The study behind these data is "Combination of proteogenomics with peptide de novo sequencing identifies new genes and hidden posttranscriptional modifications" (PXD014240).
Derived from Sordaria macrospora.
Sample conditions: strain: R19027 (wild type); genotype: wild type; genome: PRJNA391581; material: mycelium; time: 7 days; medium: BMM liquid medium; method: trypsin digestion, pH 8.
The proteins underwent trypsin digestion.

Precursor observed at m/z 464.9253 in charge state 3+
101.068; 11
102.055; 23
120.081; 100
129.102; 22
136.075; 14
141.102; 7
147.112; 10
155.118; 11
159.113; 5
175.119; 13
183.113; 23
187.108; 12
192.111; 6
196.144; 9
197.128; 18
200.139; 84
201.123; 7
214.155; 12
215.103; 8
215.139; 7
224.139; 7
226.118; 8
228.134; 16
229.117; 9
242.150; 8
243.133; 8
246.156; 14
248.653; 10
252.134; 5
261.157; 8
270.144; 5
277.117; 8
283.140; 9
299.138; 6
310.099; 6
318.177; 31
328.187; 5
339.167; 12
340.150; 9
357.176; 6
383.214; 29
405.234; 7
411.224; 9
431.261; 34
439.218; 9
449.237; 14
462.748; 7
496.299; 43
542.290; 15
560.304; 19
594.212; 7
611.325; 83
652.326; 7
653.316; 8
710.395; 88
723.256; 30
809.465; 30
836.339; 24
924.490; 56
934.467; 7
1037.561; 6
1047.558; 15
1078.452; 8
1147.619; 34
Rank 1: NLQLDVVDIHAR
Confidence in the match: 0.99
Modified residues: none
Theoretical neutral mass: 1391.7521 Da
Precursor mass error: +1.4 ppm
Bonds covered: 9 of 11
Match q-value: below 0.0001
Source protein: alpha-glucosidase (SMACR_08406, A0A8S8ZKS2)
Ions assigned: {"175.119": "y1", "246.156": "y2", "383.214": "y3", "192.111": "y3++", "496.299": "y4", "248.653": "y4++", "611.325": "y5", "710.395": "y6", "809.465": "y7", "405.234": "y7++", "924.490": "y8", "462.748": "y8++", "228.134": "b2", "1147.619": "b10", "339.167": "b3-NH3", "200.139": "a2", "187.108": "internal DV-CO", "201.123": "internal LD-CO", "214.155": "internal LQ-CO", "215.103": "internal DV", "229.117": "internal LD", "242.150": "internal LQ", "328.187": "internal LDV", "357.176": "internal QLD"}